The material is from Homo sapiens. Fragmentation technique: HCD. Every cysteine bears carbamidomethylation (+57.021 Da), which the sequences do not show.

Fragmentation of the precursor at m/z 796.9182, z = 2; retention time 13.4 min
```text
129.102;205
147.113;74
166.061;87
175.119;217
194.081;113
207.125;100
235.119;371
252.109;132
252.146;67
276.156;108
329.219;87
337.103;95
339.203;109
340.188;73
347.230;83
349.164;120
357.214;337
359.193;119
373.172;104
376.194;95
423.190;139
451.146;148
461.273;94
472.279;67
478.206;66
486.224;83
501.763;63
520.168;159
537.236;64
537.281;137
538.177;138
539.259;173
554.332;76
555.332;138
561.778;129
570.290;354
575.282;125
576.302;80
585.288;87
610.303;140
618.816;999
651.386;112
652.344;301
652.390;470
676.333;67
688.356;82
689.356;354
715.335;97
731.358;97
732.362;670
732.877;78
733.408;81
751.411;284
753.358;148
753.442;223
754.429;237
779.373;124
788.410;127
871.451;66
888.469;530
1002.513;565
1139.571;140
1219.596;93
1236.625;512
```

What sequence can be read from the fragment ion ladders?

The precursor ion (m/z 796.9182, charge 2+) has a neutral mass of 1591.822 Da.

From a start of water plus a proton (19.018), the y ions read from the C-terminal end:
y1 175.119: +156.101 = R
y3 376.194: +201.075 = a gap that fits N + S (order open)
y4 539.259: +163.065 = Y
y5 652.344: +113.085 = L/I
y6 751.411: +99.067 = V
y7 888.469: +137.058 = H
y8 1002.513: +114.044 = N
y9 1139.571: +137.058 = H
y10 1236.625: +97.054 = P
Between the last y ion and the whole peptide (MH+): 356.20 = an unread stretch

These steps get as far as {356.20}PHNHVLY{201.075}R, leaving the gaps open. I and L are not distinguished.

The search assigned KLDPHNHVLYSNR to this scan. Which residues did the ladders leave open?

The gap of 356.20 is KLD, calculated 356.206.
The gap of 201.075 is SN, calculated 201.075.
Peptide mass: 1591.822 Da (calculated).

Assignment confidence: very high
Fragment ions: 175.12: y1 | 376.19: y3 | 539.26: y4 | 652.34: y5 | 751.41: y6 | 888.47: y7 | 1002.51: y8 | 501.76: y8^2 | 1139.57: y9 | 570.29: y9^2 | 1236.63: y10 | 618.82: y10^2 | 676.33: y11^2 | 732.88: y12^2 | 357.21: b3 | 871.45: y7-NH3 | 561.78: y9-NH3^2 | 1219.60: y10-NH3 | 610.30: y10-NH3^2 | 339.20: b3-H2O | 340.19: b3-NH3 | 329.22: a3 | 788.41: p-NH3^2 | 207.13: PH-CO internal | 235.12: PH internal | 252.11: HN internal | 349.16: PHN internal | 486.22: PHNH internal | 585.29: PHNHV internal